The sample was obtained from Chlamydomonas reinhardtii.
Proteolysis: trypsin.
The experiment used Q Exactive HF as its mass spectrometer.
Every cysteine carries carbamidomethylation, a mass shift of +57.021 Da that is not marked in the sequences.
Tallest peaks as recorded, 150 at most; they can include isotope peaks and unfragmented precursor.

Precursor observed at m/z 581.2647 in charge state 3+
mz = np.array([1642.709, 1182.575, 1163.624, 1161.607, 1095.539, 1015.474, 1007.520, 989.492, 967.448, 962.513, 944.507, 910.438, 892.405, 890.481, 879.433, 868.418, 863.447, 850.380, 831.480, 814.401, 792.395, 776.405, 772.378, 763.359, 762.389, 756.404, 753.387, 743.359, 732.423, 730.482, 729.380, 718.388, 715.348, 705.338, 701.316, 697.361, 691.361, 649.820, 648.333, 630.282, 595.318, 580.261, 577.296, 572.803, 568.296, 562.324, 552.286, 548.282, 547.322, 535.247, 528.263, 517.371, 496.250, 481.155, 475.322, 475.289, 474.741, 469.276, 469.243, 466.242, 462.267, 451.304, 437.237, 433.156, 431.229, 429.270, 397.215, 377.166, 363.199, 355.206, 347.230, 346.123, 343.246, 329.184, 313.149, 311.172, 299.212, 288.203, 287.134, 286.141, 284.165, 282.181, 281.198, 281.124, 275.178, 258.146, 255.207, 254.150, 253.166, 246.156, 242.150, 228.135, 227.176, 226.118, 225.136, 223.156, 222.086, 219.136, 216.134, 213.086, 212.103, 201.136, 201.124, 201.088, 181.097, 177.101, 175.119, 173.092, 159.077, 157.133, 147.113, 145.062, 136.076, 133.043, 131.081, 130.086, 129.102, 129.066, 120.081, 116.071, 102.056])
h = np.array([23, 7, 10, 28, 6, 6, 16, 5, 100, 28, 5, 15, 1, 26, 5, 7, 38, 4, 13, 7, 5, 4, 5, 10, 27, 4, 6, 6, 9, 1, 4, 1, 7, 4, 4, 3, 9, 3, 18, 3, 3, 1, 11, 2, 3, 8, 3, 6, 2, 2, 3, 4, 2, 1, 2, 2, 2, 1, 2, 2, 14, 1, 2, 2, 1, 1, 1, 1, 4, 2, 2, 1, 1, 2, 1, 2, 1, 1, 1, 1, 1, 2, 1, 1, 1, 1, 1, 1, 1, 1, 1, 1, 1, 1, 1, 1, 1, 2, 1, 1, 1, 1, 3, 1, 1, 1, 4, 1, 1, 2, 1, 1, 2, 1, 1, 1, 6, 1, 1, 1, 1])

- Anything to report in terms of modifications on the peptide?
  Nope.

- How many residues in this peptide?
  16 residues in total.

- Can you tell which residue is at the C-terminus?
  R = arginine.

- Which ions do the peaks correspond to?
  imm E 102.06, imm F 120.08, y1 175.12, int(ADV) 286.14, int(SEE) 346.12, y3 363.20, y4 462.27, y10 2+ 548.28, y5 577.30, y6 648.33, y7 763.36, y8-H2O 892.41, y8 910.44, y9 967.45, y10 1095.54, y11 1182.58, y15 1642.71

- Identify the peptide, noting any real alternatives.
  VSEEDSKGFDADVSTR (secure)